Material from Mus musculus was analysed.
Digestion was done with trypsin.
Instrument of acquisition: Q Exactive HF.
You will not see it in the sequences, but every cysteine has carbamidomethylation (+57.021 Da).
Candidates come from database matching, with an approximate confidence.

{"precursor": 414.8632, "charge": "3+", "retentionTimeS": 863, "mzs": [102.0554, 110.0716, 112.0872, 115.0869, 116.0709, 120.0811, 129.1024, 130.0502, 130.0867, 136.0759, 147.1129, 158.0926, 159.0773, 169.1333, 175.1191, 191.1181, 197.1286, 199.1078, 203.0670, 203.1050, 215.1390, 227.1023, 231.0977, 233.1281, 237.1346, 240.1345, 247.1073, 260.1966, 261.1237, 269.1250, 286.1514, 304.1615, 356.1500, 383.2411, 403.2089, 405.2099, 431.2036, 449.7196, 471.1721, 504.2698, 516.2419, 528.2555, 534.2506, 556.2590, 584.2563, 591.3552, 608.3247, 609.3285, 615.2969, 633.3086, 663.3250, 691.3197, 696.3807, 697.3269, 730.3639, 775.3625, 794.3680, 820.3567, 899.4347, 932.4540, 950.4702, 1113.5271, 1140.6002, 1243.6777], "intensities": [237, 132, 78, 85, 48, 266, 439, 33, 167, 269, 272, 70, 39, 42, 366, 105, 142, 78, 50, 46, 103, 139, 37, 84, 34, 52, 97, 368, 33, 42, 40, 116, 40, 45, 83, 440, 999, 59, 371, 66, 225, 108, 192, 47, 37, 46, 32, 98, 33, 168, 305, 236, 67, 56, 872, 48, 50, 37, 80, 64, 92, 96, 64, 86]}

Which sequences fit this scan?
EYRPYETER
Confidence: 99%

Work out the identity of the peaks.
175.1191  y1 +R
304.1615  y2 +E
405.2099  y3 +T
203.1050  y3++
534.2506  y4 +E
794.3680  y6 +PY
950.4702  y7 +R
1113.5271  y8 +Y
158.0926  y1-NH3
286.1514  y2-H2O
516.2419  y4-H2O
932.4540  y7-H2O
431.2036  b3-H2O
528.2555  b4-H2O
691.3197  b5-H2O
820.3567  b6-H2O
102.0554  a1
231.0977  internal ET
233.1281  internal PY-CO
261.1237  internal PY
112.0872  imm. R-NH3
136.0759  imm. Y

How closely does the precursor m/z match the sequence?
The calculated m/z is 414.8632, so the error is +0.1 ppm.